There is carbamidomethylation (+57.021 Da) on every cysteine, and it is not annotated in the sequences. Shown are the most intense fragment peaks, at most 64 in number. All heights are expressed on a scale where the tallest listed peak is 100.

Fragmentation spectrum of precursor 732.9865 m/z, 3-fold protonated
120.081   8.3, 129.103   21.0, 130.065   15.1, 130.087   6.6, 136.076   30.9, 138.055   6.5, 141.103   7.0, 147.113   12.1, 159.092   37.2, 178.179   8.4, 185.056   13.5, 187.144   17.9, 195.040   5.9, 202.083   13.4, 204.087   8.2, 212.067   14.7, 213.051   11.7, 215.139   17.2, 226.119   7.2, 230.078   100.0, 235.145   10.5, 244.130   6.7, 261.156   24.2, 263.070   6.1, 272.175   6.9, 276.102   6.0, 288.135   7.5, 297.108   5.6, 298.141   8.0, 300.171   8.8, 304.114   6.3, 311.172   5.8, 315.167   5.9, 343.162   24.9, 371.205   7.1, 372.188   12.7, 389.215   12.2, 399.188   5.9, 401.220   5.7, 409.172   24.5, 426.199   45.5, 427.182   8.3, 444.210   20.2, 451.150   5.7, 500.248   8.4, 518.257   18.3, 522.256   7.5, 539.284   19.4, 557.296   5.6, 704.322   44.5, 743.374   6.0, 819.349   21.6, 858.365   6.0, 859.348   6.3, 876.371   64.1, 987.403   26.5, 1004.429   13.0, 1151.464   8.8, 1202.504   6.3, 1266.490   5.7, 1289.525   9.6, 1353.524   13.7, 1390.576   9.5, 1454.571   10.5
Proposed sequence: DNLTLWTSDM[Oxidation]QGDGEEQNK, firm
Elemental formula: C89H137N25O38S
Calculated mass: 2195.9277 Da
Error: +4.5 ppm
Explained intensity: 81%
Fragment ions: 147.113 [y1], 261.156 [y2], 389.215 [y3], 518.257 [y4], 704.322 [y6], 819.349 [y7], 876.371 [y8], 1004.429 [y9], 1151.464 [y10], 1266.490 [y11], 1353.524 [y12], 1454.571 [y13], 230.078 [b2], 343.162 [b3], 444.210 [b4], 557.296 [b5], 743.374 [b6], 129.103 [y1-H2O], 130.087 [y1-NH3], 244.130 [y2-NH3], 371.205 [y3-H2O], 372.188 [y3-NH3], 500.248 [y4-H2O], 858.365 [y8-H2O], 859.348 [y8-NH3], 987.403 [y9-NH3], 1289.525 [y12-CH4SO], 1390.576 [y13-CH4SO], 212.067 [b2-H2O], 213.051 [b2-NH3], 426.199 [b4-H2O], 427.182 [b4-NH3], 539.284 [b5-H2O], 202.083 [a2], 315.167 [a3], 187.144 [internal-LT-CO], 215.139 [internal-LT], 263.070 [internal-DM[Oxidation]], 272.175 [internal-LW-CO], 276.102 [internal-M[Oxidation]Q], 288.135 [internal-WT], 300.171 [internal-LW], 304.114 [internal-TSD], 401.220 [internal-TLW], 451.150 [internal-TSDM[Oxidation]], 159.092 [imm(W)]

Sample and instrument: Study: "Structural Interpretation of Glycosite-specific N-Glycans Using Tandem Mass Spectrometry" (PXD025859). The sample: organism: Mus musculus; material: brain; treatment: hexosaminidase. The peptides come from proteins digested with trypsin. Acquired on Orbitrap Fusion Lumos with HCD.